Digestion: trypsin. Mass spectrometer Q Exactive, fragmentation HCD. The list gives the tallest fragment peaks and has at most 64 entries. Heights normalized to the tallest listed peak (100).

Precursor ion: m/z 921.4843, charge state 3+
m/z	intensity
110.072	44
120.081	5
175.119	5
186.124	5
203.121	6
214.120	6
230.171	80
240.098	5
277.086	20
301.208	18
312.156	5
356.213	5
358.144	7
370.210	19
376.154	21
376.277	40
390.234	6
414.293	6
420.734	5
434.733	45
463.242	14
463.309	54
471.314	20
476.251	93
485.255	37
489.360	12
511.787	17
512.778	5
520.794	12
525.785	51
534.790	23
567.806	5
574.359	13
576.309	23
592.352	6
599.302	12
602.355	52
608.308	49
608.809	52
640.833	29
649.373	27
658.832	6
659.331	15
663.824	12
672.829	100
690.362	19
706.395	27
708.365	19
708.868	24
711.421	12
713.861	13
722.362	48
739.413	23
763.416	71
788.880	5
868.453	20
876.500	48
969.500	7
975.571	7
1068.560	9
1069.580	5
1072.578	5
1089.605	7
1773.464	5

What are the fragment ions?
376.277 y1 +K[+229.1629]
463.309 y2 +S
592.352 y3 +E
649.373 y4 +G
706.395 y5 +G
763.416 y6 +G
876.500 y7 +L
975.571 y8 +V
1089.605 y9 +N
301.208 b1 +[+229.1629]-A
414.293 b2 +L
471.314 b3 +G
602.355 b4 +M
739.413 b5 +H
370.210 b5++
868.453 b6 +E
434.733 b6++
969.500 b7 +T
485.255 b7++
534.790 b8++ +V
608.308 b9++ +M[+15.9949]
672.829 b10++ +E
722.362 b11++ +V
1072.578 y9-NH3
476.251 b7-H2O++
525.785 b8-H2O++
599.302 b9-H2O++
663.824 b10-H2O++
574.359 a4
711.421 a5
186.124 internal-VN-CO
214.120 internal-VN
277.086 internal-M[+15.9949]E
358.144 internal-VM[+15.9949]E-H2O
376.154 internal-VM[+15.9949]E
110.072 imm(H)
230.171 tag ion
608.809 b9++ iso1

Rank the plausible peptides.
[+229.1629]-ALGMHETVM[+15.9949]EVMVNVLGGGESK[+229.1629]
Posterior probability: 0.99

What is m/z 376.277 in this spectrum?
Assignment for m/z 376.277: y1, i.e. the last residue (K), charge 1+.